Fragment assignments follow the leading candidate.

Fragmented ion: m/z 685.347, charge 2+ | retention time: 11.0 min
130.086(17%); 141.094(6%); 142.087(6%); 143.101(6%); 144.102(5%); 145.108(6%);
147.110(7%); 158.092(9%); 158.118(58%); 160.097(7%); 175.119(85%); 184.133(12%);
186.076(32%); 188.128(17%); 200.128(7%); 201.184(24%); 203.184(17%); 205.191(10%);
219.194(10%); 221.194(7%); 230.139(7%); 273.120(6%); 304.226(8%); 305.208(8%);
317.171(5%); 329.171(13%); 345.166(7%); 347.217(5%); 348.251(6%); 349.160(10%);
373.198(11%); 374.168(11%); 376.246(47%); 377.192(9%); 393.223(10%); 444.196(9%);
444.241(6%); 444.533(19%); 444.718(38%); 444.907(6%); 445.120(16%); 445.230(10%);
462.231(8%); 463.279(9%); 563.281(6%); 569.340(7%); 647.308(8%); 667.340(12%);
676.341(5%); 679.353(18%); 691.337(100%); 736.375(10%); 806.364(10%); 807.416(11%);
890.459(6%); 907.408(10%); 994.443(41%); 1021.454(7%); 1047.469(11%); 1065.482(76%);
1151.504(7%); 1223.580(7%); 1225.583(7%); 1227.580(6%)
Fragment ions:
m/z 175.119: y1
m/z 462.231: y4
m/z 563.281: y5
m/z 691.337: y7
m/z 806.364: y8
m/z 907.408: y9
m/z 994.443: y10
m/z 376.246: b1
m/z 463.279: b2
m/z 679.353: b4
m/z 736.375: b5
m/z 807.416: b6
m/z 158.092: y1-NH3
m/z 273.120: y2-NH3
m/z 374.168: y3-NH3
m/z 890.459: b7-H2O
m/z 348.251: a1
m/z 676.341: precursor-H2O^2
m/z 305.208: cleaved tag
ID: (+304.21)-ASTDGATATDR (firm)
Modifications: an iTRAQ 8-plex tag on the N-terminus | Chemical formula: C47[13C]7H92N17[15N]O23 | Explained intensity: 41% | Cleavages seen: 8 of 10 | Observed mass: 1368.679 Da

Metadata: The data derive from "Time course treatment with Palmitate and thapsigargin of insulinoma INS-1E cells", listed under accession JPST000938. Sample from Rattus rattus. Conditions of this sample: material: INS-1E insulinoma cells; strain: INS-1E. Protein cleavage by trypsin. Setup: LTQ Orbitrap Velos, HCD.